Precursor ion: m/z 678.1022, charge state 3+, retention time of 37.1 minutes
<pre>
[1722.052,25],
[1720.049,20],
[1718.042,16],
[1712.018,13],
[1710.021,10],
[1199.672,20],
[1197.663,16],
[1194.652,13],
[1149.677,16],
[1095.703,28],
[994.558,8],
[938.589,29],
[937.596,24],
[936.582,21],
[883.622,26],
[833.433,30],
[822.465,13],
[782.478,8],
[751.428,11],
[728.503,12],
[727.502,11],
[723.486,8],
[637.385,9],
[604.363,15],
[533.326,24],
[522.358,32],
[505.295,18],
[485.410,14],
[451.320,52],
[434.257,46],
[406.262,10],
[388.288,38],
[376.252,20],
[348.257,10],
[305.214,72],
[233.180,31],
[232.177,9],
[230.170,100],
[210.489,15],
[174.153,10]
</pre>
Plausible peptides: {"(+304.21)-AEK(+304.21)PDK(+304.21)K(+304.21)": "secure, 99%"}
PTMs: a TMTpro tag on the N-terminus, a TMTpro tag on K3, a TMTpro tag on K6 and a TMTpro tag on K7
Calculated mass: 2031.2835 Da
Mass error: +0.6 ppm
Share of listed intensity explained: 29%
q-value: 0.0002
Observed mass: 2031.285 Da
Assignments: 451.320 is y(1) +K(+304.21), 883.622 is y(2) +K(+304.21), 1095.703 is y(4) +PD, 376.252 is b(1) +(+304.21)-A, 505.295 is b(2) +E, 937.596 is b(3) +K(+304.21), 1149.677 is b(5) +PD, 348.257 is a(1), 305.214 is whole tag

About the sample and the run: Species of origin: Rattus norvegicus. Tissue lysed in RIPA buffer with inhibitors; SP3 digestion with trypsin; TMTpro 16-plex labelling; two fractions; nano-LC (UltiMate 3000, NanoMate ESI) on Q Exactive HF, top-15 data-dependent acquisition. Digestion enzyme: trypsin. Setup: Q Exactive HF, HCD.